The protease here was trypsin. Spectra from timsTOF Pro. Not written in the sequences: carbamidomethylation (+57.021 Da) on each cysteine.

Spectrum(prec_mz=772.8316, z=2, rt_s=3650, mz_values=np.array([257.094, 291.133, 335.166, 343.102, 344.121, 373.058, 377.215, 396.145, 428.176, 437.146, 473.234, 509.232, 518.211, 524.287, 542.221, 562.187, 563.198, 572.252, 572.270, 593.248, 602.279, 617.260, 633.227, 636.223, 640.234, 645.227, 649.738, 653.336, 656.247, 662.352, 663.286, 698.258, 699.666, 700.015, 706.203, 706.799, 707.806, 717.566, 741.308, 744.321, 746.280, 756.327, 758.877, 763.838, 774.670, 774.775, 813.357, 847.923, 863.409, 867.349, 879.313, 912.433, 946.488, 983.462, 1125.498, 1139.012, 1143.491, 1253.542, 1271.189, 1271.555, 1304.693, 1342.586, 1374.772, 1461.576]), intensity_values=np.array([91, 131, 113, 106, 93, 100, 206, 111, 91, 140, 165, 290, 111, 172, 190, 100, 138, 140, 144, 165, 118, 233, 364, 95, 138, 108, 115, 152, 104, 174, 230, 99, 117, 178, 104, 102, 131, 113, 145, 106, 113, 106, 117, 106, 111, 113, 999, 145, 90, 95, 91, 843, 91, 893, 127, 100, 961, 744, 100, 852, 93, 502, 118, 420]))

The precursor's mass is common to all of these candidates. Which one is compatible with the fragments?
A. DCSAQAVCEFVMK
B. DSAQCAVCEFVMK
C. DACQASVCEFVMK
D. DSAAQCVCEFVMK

The answer is DSAQCAVCEFVMK, option B. b and y ions that find a matching peak: 8 for A, 12 for B, 6 for C and 8 for D.

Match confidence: almost certain
Peak identities: 813.357 (y_6) | 1143.491 (y_9) | 983.462 (y_8) | 1271.555 (y_10) | 912.433 (y_7) | 1253.542 (y_10-H2O) | 1342.586 (y_11) | 633.227 (b_6) | 663.286 (y_11-NH3(2+)) | 377.215 (y_3) | 524.287 (y_4) | 653.336 (y_5) | 437.146 (int. CEF) | 572.252 (y_9(2+)) | 1125.498 (y_9-H2O) | 706.799 (y_12-NH3(2+)) | 562.187 (b_5)